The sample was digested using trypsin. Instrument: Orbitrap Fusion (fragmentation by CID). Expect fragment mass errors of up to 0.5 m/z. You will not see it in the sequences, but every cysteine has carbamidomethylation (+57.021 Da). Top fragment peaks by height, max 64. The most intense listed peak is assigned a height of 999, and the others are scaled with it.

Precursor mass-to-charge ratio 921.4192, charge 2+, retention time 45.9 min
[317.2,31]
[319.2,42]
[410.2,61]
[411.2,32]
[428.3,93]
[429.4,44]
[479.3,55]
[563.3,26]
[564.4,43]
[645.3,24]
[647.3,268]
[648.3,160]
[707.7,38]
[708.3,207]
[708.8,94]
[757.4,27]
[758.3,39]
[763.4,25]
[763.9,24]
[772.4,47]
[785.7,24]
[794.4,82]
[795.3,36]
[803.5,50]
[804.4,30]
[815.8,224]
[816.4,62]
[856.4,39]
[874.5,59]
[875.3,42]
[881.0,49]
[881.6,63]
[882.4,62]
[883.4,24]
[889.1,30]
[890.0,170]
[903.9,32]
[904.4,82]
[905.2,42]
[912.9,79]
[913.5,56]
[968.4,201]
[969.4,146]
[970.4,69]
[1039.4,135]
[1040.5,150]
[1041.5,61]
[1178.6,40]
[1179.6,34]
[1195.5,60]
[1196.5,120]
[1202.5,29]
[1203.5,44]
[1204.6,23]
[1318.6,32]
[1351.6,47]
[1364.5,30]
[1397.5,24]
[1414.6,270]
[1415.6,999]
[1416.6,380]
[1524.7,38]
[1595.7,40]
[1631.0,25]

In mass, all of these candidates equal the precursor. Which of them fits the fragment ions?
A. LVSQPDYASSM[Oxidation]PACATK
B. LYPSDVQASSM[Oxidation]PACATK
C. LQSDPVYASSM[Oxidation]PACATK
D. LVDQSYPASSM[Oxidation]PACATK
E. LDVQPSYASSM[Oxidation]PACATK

Answer A: LVSQPDYASSM[Oxidation]PACATK.

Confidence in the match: 99%
Annotation: 319.2 -> y3, 479.3 -> y4, 647.3 -> y6, 794.4 -> y7, 968.4 -> y9, 1039.4 -> y10, 1202.5 -> y11, 1414.6 -> y13, 815.8 -> y15(2+), 428.3 -> b4, 803.5 -> b7, 874.5 -> b8, 1195.5 -> b11, 1397.5 -> y13-NH3, 1524.7 -> y14-H2O, 410.2 -> b4-H2O, 1178.6 -> b11-NH3, 795.3 -> y7 13C, 804.4 -> b7 13C, 875.3 -> b8 13C, 969.4 -> y9 13C, 1179.6 -> b11-NH3 13C